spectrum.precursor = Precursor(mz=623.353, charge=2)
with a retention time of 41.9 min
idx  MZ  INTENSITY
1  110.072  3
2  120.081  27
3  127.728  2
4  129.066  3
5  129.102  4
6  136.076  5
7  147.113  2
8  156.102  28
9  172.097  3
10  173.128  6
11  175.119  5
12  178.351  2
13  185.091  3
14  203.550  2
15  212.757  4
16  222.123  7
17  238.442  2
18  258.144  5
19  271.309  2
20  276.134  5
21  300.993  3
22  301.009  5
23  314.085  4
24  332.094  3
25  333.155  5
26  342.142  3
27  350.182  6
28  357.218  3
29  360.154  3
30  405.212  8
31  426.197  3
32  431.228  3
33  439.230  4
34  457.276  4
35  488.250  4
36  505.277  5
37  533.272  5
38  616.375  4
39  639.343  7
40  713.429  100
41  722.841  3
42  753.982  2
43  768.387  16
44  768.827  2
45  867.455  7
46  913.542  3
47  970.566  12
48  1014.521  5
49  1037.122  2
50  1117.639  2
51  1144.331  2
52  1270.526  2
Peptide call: GAFGK(lac)PLGTVAR, 90%
Mods: lactylation on K5 | Elemental formula: C56H92N16O16 | Calculated monoisotopic mass: 1244.6877 Da | Share of listed intensity explained: 55% | Bond coverage: 6 of 11 | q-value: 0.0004 | From protein: Large ribosomal subunit protein uL16 (LOC113204787, A0A6J1S3U0)
Labelled peaks: y7 = 713.43 | immonium F = 120.08 | y9 = 970.57 | internal FGK(lac) = 405.21 | y1 = 175.12 | b5 = 533.27 | b3 = 276.13 | internal GK(lac) = 258.14 | a5 = 505.28 | b4 = 333.16 | y8²⁺ = 457.28 | y6 = 616.38 | y7²⁺ = 357.22 | y8 = 913.54 | b2 = 129.07 | y10 = 1117.64

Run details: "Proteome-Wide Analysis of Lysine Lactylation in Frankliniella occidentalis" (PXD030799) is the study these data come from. Sample organism: Frankliniella sp. BIOUG14947-G11. Survey of lysine lactylation across the proteome of the western flower thrips, a vector of plant viruses. Whole thrips proteins were digested and lactylated peptides were enriched with an anti-lactyllysine antibody; there are no experimental groups. Proteins were digested with trypsin. Peptides were fragmented with HCD and the spectra were recorded on Q Exactive HF.